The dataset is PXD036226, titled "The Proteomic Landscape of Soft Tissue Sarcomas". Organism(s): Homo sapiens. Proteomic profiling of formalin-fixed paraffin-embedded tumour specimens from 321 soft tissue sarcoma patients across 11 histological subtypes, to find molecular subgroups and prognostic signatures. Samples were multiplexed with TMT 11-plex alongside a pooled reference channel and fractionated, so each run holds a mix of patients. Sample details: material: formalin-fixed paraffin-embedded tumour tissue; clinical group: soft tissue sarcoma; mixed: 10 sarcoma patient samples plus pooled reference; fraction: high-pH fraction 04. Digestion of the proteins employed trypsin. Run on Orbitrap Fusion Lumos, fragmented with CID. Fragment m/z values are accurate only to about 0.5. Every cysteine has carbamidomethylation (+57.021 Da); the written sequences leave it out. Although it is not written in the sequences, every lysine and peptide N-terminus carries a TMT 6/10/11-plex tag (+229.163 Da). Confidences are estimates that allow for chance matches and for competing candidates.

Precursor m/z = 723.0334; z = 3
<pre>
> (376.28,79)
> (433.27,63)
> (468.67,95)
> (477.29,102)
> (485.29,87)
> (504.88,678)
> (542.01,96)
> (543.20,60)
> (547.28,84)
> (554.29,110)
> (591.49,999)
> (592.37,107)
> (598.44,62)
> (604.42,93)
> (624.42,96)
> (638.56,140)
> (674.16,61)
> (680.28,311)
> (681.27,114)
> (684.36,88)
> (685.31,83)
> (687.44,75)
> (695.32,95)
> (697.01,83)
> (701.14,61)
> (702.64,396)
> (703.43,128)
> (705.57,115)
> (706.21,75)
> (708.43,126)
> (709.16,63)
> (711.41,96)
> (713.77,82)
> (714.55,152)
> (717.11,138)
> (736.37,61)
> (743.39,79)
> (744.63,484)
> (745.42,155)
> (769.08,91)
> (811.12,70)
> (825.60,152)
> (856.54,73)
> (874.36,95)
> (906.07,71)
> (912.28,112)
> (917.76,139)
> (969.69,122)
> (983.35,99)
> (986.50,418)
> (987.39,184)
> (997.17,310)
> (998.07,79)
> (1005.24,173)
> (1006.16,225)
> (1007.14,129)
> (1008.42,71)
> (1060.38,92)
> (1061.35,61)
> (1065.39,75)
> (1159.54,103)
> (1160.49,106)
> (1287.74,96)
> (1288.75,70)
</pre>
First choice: GFIGPGIDVPAPDMSTGER with a sodium ion in place of a proton (+21.982 Da); the site is not settled, probability 0.40; alternatively other, probability 0.60
Precursor neutral mass: 2166.078 Da
Fragment assignments:
| m/z | ion |
|---|---|
| 504.88 | b8++ |
| 547.28 | b3 |
| 554.29 | b9++ |
| 604.42 | b4 |
| 638.56 | b11++ |
| 680.28 | y6 |
| 681.27 | y6 isotope |
| 705.57 | y13++ |
| 717.11 | parent-H2O+++ |
| 744.63 | b13++ |
| 811.12 | y16++ |
| 874.36 | y8-H2O |
| 997.17 | b18++ |
| 1008.42 | b8 |
| 1060.38 | y10 |
| 1061.35 | y10 isotope |
| 1159.54 | y11 |